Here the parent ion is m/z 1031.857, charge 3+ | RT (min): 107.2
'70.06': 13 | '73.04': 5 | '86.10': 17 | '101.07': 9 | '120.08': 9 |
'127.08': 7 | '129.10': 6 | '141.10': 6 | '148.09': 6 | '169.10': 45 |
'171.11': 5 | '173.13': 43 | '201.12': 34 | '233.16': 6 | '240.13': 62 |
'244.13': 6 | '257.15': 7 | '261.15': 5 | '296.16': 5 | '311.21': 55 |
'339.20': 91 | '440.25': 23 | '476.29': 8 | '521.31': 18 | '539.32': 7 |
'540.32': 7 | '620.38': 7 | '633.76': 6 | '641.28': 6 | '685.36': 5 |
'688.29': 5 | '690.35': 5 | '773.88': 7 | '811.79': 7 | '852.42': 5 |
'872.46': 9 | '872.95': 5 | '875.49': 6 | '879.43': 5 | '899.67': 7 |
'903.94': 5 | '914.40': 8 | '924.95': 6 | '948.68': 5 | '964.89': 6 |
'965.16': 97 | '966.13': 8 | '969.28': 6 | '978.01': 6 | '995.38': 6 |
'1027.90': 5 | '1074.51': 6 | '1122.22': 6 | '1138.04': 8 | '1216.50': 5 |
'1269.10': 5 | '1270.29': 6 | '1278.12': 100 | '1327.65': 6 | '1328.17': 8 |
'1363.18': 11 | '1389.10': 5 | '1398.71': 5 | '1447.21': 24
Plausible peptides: {"TVPAAVPAIVFLSGGQSEEEATLNLNAMNK, carrying a sodium ion in place of a proton (+21.982 Da) at an undetermined site": "40%"}
Measured neutral mass: 3092.549 Da
Marked peaks:
'70.06': 13 "imm P" | '73.04': 5 "unassigned" | '86.10': 17 "imm L/I" | '101.07': 9 "imm Q" | '120.08': 9 "imm F" |
'127.08': 7 "unassigned" | '129.10': 6 "unassigned" | '141.10': 6 "unassigned" | '148.09': 6 "unassigned" | '169.10': 45 "unassigned" |
'171.11': 5 "unassigned" | '173.13': 43 "a2" | '201.12': 34 "b2" | '233.16': 6 "unassigned" | '240.13': 62 "internal PAA" |
'244.13': 6 "y2-NH3" | '257.15': 7 "unassigned" | '261.15': 5 "y2" | '296.16': 5 "unassigned" | '311.21': 55 "unassigned" |
'339.20': 91 "internal VPAA" | '440.25': 23 "b5" | '476.29': 8 "unassigned" | '521.31': 18 "b6-H2O" | '539.32': 7 "b6" |
'540.32': 7 "unassigned" | '620.38': 7 "unassigned" | '633.76': 6 "unassigned" | '641.28': 6 "unassigned" | '685.36': 5 "unassigned" |
'688.29': 5 "unassigned" | '690.35': 5 "y6" | '773.88': 7 "unassigned" | '811.79': 7 "unassigned" | '852.42': 5 "unassigned" |
'872.46': 9 "unassigned" | '872.95': 5 "unassigned" | '875.49': 6 "unassigned" | '879.43': 5 "unassigned" | '899.67': 7 "unassigned" |
'903.94': 5 "unassigned" | '914.40': 8 "y17^2+" | '924.95': 6 "unassigned" | '948.68': 5 "unassigned" | '964.89': 6 "unassigned" |
'965.16': 97 "y28^3+" | '966.13': 8 "unassigned" | '969.28': 6 "unassigned" | '978.01': 6 "unassigned" | '995.38': 6 "unassigned" |
'1027.90': 5 "unassigned" | '1074.51': 6 "unassigned" | '1122.22': 6 "unassigned" | '1138.04': 8 "unassigned" | '1216.50': 5 "unassigned" |
'1269.10': 5 "y24-H2O^2+" | '1270.29': 6 "unassigned" | '1278.12': 100 "y24^2+" | '1327.65': 6 "y25^2+" | '1328.17': 8 "unassigned" |
'1363.18': 11 "y26^2+" | '1389.10': 5 "unassigned" | '1398.71': 5 "y27^2+" | '1447.21': 24 "y28^2+"

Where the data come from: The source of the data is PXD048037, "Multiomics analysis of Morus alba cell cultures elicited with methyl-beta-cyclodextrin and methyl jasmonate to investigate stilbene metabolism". The material is from Morus alba. Recorded for this sample: material: suspension culture cells; extract: total protein, phenol extraction, tryptic digest. Protease for the digest: trypsin. Data were collected with CID fragmentation on 6550 iFunnel Q-TOF LC/MS.